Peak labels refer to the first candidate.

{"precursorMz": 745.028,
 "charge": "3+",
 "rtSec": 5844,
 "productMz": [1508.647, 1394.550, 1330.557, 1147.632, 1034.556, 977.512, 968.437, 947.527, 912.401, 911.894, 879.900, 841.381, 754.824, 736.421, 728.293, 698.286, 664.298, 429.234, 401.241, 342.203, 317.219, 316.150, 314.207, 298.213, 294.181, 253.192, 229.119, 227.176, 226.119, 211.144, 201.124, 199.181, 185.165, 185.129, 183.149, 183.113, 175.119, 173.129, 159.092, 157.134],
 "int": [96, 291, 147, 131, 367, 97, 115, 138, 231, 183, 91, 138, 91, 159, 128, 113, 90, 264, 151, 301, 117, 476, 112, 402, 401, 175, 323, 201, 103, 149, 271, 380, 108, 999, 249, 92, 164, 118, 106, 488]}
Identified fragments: [(157.13, "a2"), (185.13, "b2"), (294.18, "y2"), (298.21, "b3"), (314.21, "ILS internal"), (316.15, "LSD internal"), (342.20, "DIL internal"), (429.23, "ILSD internal"), (664.30, "y6-CH4SO"), (728.29, "y6"), (841.38, "y7"), (879.90, "y16-CH4SO(2+)"), (911.89, "y16(2+)"), (912.40, "y16(2+) iso1"), (968.44, "y17(2+)"), (1330.56, "y12-CH4SO"), (1394.55, "y12")]
Likeliest peptide: IAILSDILGDEDHLGDM(ox)DFK (confidence 0.90)
PTMs: oxidation on M17
Elemental formula: C97H153N23O35S
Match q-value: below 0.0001
Measured neutral mass: 2232.062 Da
Order taken from the database: I1-A2, S5-L8, G9-H13, G15-D18, F19-K20

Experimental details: Sample species: Myxococcus xanthus DK 1622. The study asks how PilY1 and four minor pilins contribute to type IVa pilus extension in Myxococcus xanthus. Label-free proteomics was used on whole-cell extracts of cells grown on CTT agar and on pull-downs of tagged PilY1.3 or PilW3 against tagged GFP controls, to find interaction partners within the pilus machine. The sample: strain: DK1622 derivative. The proteins had been digested by trypsin. For these measurements the instrument was Q Exactive.